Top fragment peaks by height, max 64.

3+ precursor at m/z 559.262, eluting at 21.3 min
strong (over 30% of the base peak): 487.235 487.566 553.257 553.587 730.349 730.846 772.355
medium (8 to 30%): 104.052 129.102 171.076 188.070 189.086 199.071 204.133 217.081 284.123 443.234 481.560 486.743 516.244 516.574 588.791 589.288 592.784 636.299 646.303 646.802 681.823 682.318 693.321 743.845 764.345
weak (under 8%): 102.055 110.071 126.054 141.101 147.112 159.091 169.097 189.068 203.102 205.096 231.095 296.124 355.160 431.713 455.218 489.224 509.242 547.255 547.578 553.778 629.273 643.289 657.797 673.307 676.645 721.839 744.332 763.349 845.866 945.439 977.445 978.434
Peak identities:
  147.112 y(1)
  204.133 y(2)
  431.713 y(8)^2+
  977.445 y(9)
  489.224 y(9)^2+
  588.791 y(11)^2+
  646.303 y(12)^2+
  681.823 y(13)^2+
  730.349 y(14)^2+
  487.235 y(14)^3+
  516.244 y(15)^3+
  217.081 b(2)
  129.102 y(1)-H2O
  673.307 y(13)-NH3^2+
  721.839 y(14)-NH3^2+
  199.071 b(2)-H2O
  296.124 b(3)-H2O
  102.055 a(1)
  189.086 a(2)
  553.257 precursor-H2O^3+
  553.587 precursor-NH3^3+
  284.123 internal PAD
  355.160 internal PADA
  104.052 imm M
  487.566 y(14)^3+ 13C
  516.574 y(15)^3+ 13C
  589.288 y(11)^2+ 13C
  646.802 y(12)^2+ 13C
  730.846 y(14)^2+ 13C
Suggested sequence: ESPADAKDAARDMNGK, 99%
Mods: none
Chemical formula: C66H110N22O27S
Calculated monoisotopic mass: 1674.7631 Da
Matched intensity: 64%
Observed mass: 1674.764 Da
Order taken from the database: A6-K7, A9-N14

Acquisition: Species sampled: Homo sapiens. The fragmentation method was HCD.